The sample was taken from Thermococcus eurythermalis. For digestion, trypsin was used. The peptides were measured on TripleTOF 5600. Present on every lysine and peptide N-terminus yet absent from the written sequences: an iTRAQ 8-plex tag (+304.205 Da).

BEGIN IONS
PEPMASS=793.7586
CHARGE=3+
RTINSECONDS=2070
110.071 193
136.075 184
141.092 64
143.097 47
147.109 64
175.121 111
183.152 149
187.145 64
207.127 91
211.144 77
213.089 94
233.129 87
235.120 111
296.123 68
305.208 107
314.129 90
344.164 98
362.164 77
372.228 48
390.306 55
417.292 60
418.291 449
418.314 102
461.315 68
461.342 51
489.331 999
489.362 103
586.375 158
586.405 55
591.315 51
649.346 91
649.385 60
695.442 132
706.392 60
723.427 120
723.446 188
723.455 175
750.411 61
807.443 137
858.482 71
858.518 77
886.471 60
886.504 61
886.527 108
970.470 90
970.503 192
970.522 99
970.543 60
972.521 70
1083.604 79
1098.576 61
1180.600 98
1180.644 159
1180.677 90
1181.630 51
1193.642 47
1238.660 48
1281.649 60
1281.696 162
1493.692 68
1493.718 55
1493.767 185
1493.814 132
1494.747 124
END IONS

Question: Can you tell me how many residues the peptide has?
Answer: Residues: 18.

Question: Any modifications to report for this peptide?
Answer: Modifications to report: none.

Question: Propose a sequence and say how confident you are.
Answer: LAPHYPDTPIYGTPYTIR (0.99)

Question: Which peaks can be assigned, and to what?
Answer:
- b2, 489.331
- b1, 418.291
- Imm-H, 110.071
- y8, 970.503
- b4, 723.446
- y13, 1493.767
- Imm-Y, 136.075
- y11, 1281.696
- y10, 1180.644
- b3, 586.375
- internal PI-CO, 183.152
- y7, 807.443
- a4, 695.442
- y13 iso1, 1494.747
- internal PH, 235.120
- y1, 175.121
- internal PD, 213.089
- internal PH-CO, 207.127
- y9, 1083.604
- internal PI, 211.144
- a5, 858.518
- y17-H2O 2+, 972.521
- y6, 750.411
- b5, 886.504
- b7, 1098.576
- y5, 649.385
- a1, 390.306
- a2, 461.342
- b8-H2O 2+, 591.315
- b8-H2O, 1181.630
- y3-NH3, 372.228

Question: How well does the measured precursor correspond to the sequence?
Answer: Computed m/z 793.7599, giving -1.6 ppm error.

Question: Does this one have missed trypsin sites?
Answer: Missed cleavages: none.

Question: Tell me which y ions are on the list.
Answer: y1, y5, y6, y7, y8, y9, y10, y11 and y13.

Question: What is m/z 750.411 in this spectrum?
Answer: m/z 750.411 = y6; the last 6 residues (TPYTIR), charge 1+.